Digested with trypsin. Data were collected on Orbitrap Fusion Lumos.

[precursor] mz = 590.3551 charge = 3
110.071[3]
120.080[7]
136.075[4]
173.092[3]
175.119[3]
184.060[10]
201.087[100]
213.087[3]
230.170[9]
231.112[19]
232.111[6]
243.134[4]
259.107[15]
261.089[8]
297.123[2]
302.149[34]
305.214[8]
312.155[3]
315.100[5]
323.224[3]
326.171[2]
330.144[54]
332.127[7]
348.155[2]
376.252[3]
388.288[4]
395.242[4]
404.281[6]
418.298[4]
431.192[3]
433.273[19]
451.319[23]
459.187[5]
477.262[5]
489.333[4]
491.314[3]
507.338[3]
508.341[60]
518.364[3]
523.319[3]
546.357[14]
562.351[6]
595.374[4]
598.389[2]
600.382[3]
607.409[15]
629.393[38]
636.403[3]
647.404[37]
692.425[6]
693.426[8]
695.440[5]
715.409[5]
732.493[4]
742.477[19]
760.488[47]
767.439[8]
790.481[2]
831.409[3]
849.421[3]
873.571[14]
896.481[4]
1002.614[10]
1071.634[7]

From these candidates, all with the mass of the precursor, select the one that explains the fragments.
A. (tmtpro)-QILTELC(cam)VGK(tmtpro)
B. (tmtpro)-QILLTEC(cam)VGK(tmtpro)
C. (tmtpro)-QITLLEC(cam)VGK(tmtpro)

C, that is, (tmtpro)-QITLLEC(cam)VGK(tmtpro).

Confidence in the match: 0.99
Labelled peaks: internal LE 243.13, whole tag 305.21, b(1) 433.27, y(1) 451.32, y(2)-NH3 491.31, y(2) 508.34, a(2) 518.36, b(2) 546.36, y(3) 607.41, b(3)-H2O 629.39, b(3) 647.40, a(4) 732.49, b(4)-H2O 742.48, b(4) 760.49, y(4) 767.44, b(5) 873.57, y(5) 896.48, b(6) 1002.61